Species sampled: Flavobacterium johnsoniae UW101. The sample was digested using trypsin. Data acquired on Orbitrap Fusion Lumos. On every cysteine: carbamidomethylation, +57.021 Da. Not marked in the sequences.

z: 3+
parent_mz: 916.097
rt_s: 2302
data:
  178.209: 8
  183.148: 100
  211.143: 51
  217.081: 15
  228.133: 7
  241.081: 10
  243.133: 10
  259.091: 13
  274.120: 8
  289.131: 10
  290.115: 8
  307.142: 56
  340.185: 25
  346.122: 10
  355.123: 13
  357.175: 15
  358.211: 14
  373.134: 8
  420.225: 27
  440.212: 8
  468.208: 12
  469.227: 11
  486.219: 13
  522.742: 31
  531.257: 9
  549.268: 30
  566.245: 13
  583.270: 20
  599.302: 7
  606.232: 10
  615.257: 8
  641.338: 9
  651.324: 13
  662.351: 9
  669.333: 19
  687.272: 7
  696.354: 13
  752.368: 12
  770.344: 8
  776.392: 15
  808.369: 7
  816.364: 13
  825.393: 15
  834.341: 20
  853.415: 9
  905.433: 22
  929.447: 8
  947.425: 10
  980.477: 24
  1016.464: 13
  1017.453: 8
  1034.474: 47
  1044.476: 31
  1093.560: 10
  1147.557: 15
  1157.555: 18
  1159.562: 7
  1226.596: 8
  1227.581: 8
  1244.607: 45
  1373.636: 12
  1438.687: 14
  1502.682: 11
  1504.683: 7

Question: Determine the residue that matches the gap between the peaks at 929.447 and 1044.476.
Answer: Subtraction gives 115.029, which matches the residue mass of aspartate (D) (115.027).

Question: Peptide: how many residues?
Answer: It contains 23 residues.

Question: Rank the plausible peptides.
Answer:
1. PLFSSHM[+15.9949]IDLSEEPIEENIEICK, probability 99%

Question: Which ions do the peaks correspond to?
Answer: 183.148 = a(2)+, 307.142 = y(2)+, 211.143 = b(2)+, 1034.474 = y(8)+, 522.742 = b(9)++, 1044.476 = b(9)+, 549.268 = y(4)+, 420.225 = y(3)+, 340.185 = internal-EPI, 980.477 = b(9)-CH4SO+, 905.433 = y(7)+, 583.270 = internal-PIEEN, 669.333 = b(6)+, 1157.555 = b(10)+, 357.175 = internal-ENI, 776.392 = y(6)+, 217.081 = internal-SE, 1147.557 = y(9)+, 1438.687 = b(13)-CH4SO+, 358.211 = b(3)+, 1016.464 = y(8)-H2O+, 486.219 = internal-IEEN, 355.123 = internal-EEN-H2O, 259.091 = internal-EE, 696.354 = internal-PIEENI, 651.324 = b(6)-H2O+, 816.364 = b(7)+, 752.368 = b(7)-CH4SO+, 1373.636 = b(12)+, 469.227 = internal-EEPI, 1502.682 = b(13)+, 243.133 = internal-IE, 1093.560 = b(10)-CH4SO+, 289.131 = y(2)-H2O+, 241.081 = internal-EE-H2O, 346.122 = internal-SEE, 641.338 = a(6)+, 531.257 = y(4)-H2O+, 662.351 = y(5)+, 929.447 = b(8)+, 274.120 = internal-IC, 1017.453 = y(8)-NH3+, 290.115 = y(2)-NH3+, 373.134 = internal-EEN, 1227.581 = y(10)-NH3+, 228.133 = internal-NI

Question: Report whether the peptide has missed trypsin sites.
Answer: There are none.

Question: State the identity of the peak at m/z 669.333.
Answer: That's b(6)+ at m/z 669.333, in other words the first 6 residues (PLFSSH), charge 1+.

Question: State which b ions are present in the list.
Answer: b2, b3, b6, b7, b8, b9, b10, b12 and b13.

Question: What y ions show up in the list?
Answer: y2, y3, y4, y5, y6, y7, y8 and y9.